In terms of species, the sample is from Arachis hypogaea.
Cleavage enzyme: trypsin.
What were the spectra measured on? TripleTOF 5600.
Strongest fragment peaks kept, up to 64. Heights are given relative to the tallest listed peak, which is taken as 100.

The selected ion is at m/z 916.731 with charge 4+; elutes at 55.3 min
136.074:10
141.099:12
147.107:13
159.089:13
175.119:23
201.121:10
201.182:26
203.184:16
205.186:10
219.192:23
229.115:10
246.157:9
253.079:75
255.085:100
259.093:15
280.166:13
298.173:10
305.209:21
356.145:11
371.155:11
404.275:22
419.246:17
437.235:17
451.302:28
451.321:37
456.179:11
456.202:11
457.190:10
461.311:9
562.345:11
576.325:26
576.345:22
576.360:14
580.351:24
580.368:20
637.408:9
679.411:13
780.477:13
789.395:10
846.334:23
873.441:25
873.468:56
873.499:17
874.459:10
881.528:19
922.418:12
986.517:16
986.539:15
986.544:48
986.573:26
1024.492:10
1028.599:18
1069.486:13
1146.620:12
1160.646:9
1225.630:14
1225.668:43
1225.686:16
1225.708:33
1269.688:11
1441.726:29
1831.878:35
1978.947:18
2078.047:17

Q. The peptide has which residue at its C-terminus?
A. Lysine, symbol K.

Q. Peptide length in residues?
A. Residue count: 28.

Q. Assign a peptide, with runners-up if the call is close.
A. [+304.2054]-RDPAEIPWGDFGADFVVESSGVFTTVEK[+304.2054] - 99%

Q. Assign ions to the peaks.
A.
159.089	imm W
280.166	b2-NH3²⁺
437.235	b5²⁺
451.321	y1
461.311	b1
562.345	y2-H2O
576.345	b2
580.368	y2
780.477	y4
873.468	b5
881.528	y5
986.544	b6
1028.599	y6
1269.688	b8
1441.726	b10
1831.878	b14
1978.947	b15
2078.047	b16

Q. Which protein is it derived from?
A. Glyceraldehyde-3-phosphate dehydrogenase (Ahy_B08g090770, A0A444Y0K0), residues 87 to 114.

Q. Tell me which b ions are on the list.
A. b1, b2, b5, b6, b8, b10, b14, b15 and b16.